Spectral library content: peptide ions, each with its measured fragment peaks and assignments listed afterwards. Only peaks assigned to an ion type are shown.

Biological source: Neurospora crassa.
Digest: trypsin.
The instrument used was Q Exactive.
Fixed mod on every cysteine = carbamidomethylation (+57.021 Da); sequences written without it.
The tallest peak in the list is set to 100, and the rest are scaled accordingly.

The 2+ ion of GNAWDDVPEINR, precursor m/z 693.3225
155.045[7.5%] (b2-NH3)
158.093[4.8%] (y1-NH3)
159.092[36.4%] (immonium W)
172.072[47.6%] (b2)
175.119[21.3%] (y1)
227.102[8.8%] (internal PE)
230.129[5.2%] (internal AW-CO)
243.110[23.8%] (b3)
258.124[7.3%] (internal AW)
272.135[4.8%] (y2-NH3)
289.161[7.8%] (y2)
402.247[14.9%] (y3)
417.141[4.3%] (internal WDD)
611.315[10.0%] (y5-NH3)
628.343[100.0%] (y5)
727.410[41.0%] (y6)
842.440[24.0%] (y7)
957.464[34.4%] (y8)
1143.547[12.1%] (y9)
Estimated confidence: high, 99%

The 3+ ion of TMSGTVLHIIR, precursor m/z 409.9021
104.054[37.9%] (immonium M)
110.072[100.0%] (immonium H)
175.119[97.9%] (y1)
205.101[68.3%] (a2)
269.677[35.7%] (y4++)
288.203[27.3%] (y2)
364.234[18.9%] (internal LHI)
401.288[49.2%] (y3)
538.348[75.3%] (y4)
651.431[75.5%] (y5)
750.499[27.6%] (y6)
Estimated confidence: high, 99%

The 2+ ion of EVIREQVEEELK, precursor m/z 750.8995
102.055[42.5%] (a1)
129.103[100.0%] (y1-H2O)
130.087[60.6%] (y1-NH3)
147.113[90.8%] (y1)
201.123[30.6%] (a2)
229.118[19.3%] (b2)
241.082[18.4%] (internal EE-H2O)
242.187[5.7%] (y2-H2O)
259.093[29.6%] (internal EE)
260.197[78.0%] (y2)
371.228[19.7%] (y3-H2O)
755.412[25.6%] (b6)
826.481[16.7%] (a7)
836.454[5.9%] (b7-H2O)
854.477[23.9%] (b7)
983.513[40.9%] (b8)
1112.557[49.8%] (b9)
1213.601[37.9%] (a10)
1223.590[10.5%] (b10-H2O)
1241.602[81.6%] (b10)
Estimated confidence: high, 99%

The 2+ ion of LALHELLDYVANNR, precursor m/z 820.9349
110.072[100.0%] (immonium H)
136.076[79.0%] (immonium Y)
175.119[30.9%] (y1)
185.129[15.5%] (b2)
564.317[12.5%] (b5)
736.374[27.9%] (y6)
851.398[16.5%] (y7)
964.490[21.7%] (y8)
1077.572[21.8%] (y9)
1206.608[20.3%] (y10)
Estimated confidence: fairly high, 90%